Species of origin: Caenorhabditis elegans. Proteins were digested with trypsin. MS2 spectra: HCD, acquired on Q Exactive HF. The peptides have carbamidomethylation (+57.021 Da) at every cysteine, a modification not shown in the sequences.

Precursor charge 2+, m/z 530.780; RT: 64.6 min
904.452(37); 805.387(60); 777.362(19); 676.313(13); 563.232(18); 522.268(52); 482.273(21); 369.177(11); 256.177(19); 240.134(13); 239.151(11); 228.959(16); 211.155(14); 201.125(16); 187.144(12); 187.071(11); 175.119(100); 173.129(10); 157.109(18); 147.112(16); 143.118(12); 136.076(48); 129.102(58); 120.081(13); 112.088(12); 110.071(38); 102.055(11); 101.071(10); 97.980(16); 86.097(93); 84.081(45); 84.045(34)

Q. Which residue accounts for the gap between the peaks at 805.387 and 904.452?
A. The separation is 99.065, consistent with valine (V) at residue mass 99.068.

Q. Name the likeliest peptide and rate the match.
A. RVPEFQER
Certainty: confident, 99%

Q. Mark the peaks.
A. 175.119 y1, 805.387 y6, 522.268 prec-NH3++, 904.452 y7, 84.045 imm. E-H2O, 482.273 b4, 256.177 b2, 157.109 y1-H2O, 120.081 imm. F, 112.088 imm. R-NH3, 239.151 b2-NH3, 102.055 imm. E, 101.071 imm. Q

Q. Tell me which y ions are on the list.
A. y1, y6 and y7.

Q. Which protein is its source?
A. Mediator of RNA polymerase II transcription subunit 4 (mdt-4, Q23523), residues 66 to 73.

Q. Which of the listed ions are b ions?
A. b2 and b4.